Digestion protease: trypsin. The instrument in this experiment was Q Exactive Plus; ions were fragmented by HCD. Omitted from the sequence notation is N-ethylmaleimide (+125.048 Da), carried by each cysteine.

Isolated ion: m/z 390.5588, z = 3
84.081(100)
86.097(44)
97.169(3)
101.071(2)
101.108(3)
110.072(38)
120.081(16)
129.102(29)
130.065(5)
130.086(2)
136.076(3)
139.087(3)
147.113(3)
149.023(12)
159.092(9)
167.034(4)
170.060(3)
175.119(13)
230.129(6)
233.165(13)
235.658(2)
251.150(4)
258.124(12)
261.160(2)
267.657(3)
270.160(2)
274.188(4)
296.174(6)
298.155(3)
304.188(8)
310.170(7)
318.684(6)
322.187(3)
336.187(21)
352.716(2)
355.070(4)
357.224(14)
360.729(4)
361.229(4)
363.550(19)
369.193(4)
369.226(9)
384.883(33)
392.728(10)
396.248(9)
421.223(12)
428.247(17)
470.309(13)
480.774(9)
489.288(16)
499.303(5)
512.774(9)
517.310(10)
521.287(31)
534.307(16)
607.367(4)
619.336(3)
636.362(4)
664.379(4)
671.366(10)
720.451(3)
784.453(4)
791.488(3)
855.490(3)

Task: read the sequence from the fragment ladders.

Given a precursor m/z of 390.5588 and a charge of 3+, the neutral mass equals 1168.655 Da.

y ions read from the C-terminal end; the starting point is water plus a proton (19.018):
y1 175.119: +156.101 = R
y2 274.188: +99.069 = V
y3 421.223: +147.035 = M(+15.99)
y4 534.307: +113.084 = L/I
y5 671.366: +137.059 = H
y6 784.453: +113.087 = L/I
y7 855.490: +71.037 = A
Last y ion to whole peptide (MH+): 314.17 = a gap that may be K + W (this step gives no order)

b-ion ladder, read starting at the N-terminus, from a single proton (1.007):
b? 499.303: +498.296 = an unassigned stretch
b? 636.362: +137.059 = H

Combined: <gap 314.17>ALHLM(ox)VR. These steps give only the mass of each gap. L is written for L/I.

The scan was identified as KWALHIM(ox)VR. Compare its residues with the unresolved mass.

314.17: KW, 314.174 by calculation
Calculated mass 1168.654 Da; observed 1168.655 Da.

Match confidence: confident
Labelled peaks: immonium K-NH3 (84.081) | immonium L/I (86.097) | immonium H (110.072) | p-NH3+++ (384.883) | y8++ (521.287) | y5++ (336.187) | y7++ (428.247) | y4 (534.307) | y8-CH4SO++ (489.288) | y3-CH4SO (357.224) | y1 (175.119) | y4-CH4SO (470.309) | int(WA) (258.124) | y3 (421.223) | y5 (671.366) | y6++ (392.728) | p-CH4SO+++ (369.226) | y8-NH3++ (512.774) | immonium W (159.092) | y7-CH4SO++ (396.248) | y5-CH4SO++ (304.188) | b5-NH3++ (310.170) | int(WA-CO) (230.129) | b5++ (318.684) | b4 (499.303) | b5 (636.362) | b3-NH3 (369.193) | int(LH) (251.150) | y2 (274.188) | y6 (784.453) | y5-CH4SO (607.367) | y6-CH4SO++ (360.729) | a1 (101.108) | int(ALH) (322.187) | y7-CH4SO (791.488) | y6-CH4SO (720.451) | y7 (855.490) | b2-NH3 (298.155) | b5-NH3 (619.336) | y4++ (267.657) | y4-CH4SO++ (235.658)